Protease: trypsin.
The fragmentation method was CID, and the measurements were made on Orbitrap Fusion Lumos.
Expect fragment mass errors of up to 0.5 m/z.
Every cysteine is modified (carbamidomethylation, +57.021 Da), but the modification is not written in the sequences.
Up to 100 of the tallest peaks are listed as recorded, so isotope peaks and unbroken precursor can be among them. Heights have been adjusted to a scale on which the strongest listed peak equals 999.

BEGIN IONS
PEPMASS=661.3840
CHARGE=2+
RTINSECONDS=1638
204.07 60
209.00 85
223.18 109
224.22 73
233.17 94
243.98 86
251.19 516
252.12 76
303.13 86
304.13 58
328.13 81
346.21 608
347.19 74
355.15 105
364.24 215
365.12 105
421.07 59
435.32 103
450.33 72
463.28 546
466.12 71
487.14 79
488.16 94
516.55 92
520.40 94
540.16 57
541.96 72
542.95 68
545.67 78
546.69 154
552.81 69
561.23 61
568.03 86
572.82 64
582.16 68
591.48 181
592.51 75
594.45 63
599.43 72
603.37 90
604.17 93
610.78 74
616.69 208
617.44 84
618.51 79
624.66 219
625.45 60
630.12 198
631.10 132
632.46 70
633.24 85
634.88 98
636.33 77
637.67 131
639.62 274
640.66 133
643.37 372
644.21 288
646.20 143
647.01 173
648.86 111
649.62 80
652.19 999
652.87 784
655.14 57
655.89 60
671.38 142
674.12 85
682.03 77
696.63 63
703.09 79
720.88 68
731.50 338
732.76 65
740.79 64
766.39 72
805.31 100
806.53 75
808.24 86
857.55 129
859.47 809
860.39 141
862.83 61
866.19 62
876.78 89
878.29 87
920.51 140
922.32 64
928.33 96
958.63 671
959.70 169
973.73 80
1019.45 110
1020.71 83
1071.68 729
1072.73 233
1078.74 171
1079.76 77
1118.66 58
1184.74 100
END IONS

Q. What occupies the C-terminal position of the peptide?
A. K, that is, lysine.

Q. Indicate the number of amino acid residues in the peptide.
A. 15 amino acid residues.

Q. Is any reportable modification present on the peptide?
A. None to report.

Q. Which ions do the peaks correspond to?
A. y(2)+ +GK 204.07; y(3)+ +V 303.13; y(7)+ 603.37; y(9)+ +GA 731.50; y(11)+ +GA 859.47; y(12)+ +V 958.63; y(13)+ +L 1071.68; y(14)+ +L 1184.74; b(2)+ +HL 251.19; b(3)+ +L 364.24; b(4)+ +V 463.28; b(5)+ +G 520.40; b(6)+ +A 591.48; b(9)+ +GAS 806.53; b(11)+ +GG 920.51; b(13)+ +VV 1118.66; b(2)-H2O+ 233.17; b(3)-H2O+ 346.21; a(2)+ 223.18; a(4)+ 435.32; p-H2O++ 652.19; b(6)+ iso1 592.51; y(11)+ iso1 860.39; y(12)+ iso1 959.70; y(13)+ iso1 1072.73

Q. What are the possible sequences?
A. HLLVGAGASGGVVGK - secure, 99%

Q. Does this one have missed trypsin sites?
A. Zero missed sites.

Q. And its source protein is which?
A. L-lactate permease (H641_03847, U1FC50), residues 493 to 507; number of other genes with the same peptide: 1.

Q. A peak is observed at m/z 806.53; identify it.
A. m/z 806.53: b(9)+, the first 9 residues (HLLVGAGAS), charge 1+.